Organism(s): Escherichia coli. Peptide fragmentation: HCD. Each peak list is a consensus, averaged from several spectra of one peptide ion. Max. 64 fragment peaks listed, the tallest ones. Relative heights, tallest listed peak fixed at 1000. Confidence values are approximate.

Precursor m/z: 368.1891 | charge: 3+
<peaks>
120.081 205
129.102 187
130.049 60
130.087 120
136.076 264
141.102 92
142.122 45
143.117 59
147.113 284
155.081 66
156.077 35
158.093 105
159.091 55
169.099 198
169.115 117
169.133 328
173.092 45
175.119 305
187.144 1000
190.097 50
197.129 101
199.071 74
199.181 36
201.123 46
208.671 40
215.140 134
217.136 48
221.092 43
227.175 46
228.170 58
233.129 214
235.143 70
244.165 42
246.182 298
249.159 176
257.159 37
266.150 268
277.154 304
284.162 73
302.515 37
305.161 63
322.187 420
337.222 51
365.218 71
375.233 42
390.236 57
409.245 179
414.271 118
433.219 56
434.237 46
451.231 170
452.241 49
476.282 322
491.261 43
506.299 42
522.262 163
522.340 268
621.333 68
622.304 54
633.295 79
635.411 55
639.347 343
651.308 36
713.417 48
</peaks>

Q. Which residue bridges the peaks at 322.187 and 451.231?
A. The separation is 129.044, consistent with glutamate (E) at residue mass 129.043.

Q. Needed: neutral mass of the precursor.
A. First m/z − 1.00728, then × 3: 1101.545 Da.

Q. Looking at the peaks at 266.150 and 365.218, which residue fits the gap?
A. They sit 99.068 apart, and that matches valine (V) (residue mass 99.068).

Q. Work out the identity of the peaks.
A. y1 = 175.12; y2 = 322.19; y3 = 451.23; y4 = 522.26; y5 = 651.31; b2 = 169.10; b3 = 266.15; b4 = 365.22; y1-NH3 = 158.09; y2-NH3 = 305.16; y3-H2O = 433.22; y5-H2O = 633.30; b5-H2O = 434.24; a2 = 141.10; a4 = 337.22; int. PVS = 284.16; imm. F = 120.08; y3 M+1 = 452.24

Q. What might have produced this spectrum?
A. PAPVSEAEFR
Chance of being right: 99%

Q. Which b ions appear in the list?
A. b2, b3 and b4.

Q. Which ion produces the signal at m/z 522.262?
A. m/z 522.262 represents y4, namely the last 4 residues (AEFR), charge 1+.

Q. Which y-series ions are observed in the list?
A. y1, y2, y3, y4 and y5.